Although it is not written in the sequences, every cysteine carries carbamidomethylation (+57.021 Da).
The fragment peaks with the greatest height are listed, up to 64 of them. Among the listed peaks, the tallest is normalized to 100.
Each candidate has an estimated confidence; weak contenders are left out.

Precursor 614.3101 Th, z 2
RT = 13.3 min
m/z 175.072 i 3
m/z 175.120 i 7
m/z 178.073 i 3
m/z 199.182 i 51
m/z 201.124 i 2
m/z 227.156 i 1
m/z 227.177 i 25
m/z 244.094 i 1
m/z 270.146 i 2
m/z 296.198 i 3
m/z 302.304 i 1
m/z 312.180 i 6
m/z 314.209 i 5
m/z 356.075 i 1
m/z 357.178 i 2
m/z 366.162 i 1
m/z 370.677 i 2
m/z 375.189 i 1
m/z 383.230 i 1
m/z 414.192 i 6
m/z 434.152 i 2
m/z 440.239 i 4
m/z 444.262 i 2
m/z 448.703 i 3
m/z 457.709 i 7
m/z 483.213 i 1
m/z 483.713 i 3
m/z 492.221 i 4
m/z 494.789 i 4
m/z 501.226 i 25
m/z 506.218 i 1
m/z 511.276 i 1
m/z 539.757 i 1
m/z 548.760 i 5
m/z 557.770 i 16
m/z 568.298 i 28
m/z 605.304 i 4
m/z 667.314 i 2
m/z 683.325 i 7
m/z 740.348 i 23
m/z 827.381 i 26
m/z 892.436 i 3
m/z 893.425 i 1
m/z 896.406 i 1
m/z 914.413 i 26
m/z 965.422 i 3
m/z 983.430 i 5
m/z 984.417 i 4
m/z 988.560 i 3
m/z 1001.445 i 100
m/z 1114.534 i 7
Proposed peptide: ILSSSGDGAQHR
Match probability: 0.99
Mods: none
Molecular formula: C49H82N18O19
Calculated mass: 1226.6004 Da
Matched intensity: 91%
Cleavages seen: 11 of 11
Measured neutral mass: 1226.606 Da
Residues the ladder does not order: none
Annotated peaks: 175.120 (y(1)), 312.180 (y(2)), 440.239 (y(3)), 511.276 (y(4)), 568.298 (y(5)), 683.325 (y(6)), 740.348 (y(7)), 370.677 (y(7)²⁺), 827.381 (y(8)), 414.192 (y(8)²⁺), 914.413 (y(9)), 457.709 (y(9)²⁺), 1001.445 (y(10)), 501.226 (y(10)²⁺), 1114.534 (y(11)), 557.770 (y(11)²⁺), 227.177 (b(2)), 314.209 (b(3)), 896.406 (y(9)-H2O), 448.703 (y(9)-H2O²⁺), 983.430 (y(10)-H2O), 984.417 (y(10)-NH3), 492.221 (y(10)-H2O²⁺), 548.760 (y(11)-H2O²⁺), 296.198 (b(3)-H2O), 383.230 (b(4)-H2O), 199.182 (a(2)), 605.304 (prec-H2O²⁺), 175.072 (int. SS), 201.124 (int. LS), 244.094 (int. DGA), 375.189 (int. LSSS)

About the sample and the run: The biological source of the sample is Homo sapiens. Serum-free conditioned medium was filtered, concentrated (10 kDa cutoff), dissolved in urea/thiourea, reduced, alkylated, trypsin digested and desalted on C18 StageTips. 4 h gradient on a 50 cm C18 EasySpray column, Q Exactive top10 DDA. Conditions of this sample: strain: MDA-MB-231 bone tropic 1833 subclone; material: conditioned medium (secretome); treatment: hypoxia (1% oxygen); time: 24 h; medium: serum-free DMEM; method: label-free. Precursor fragmentation: HCD.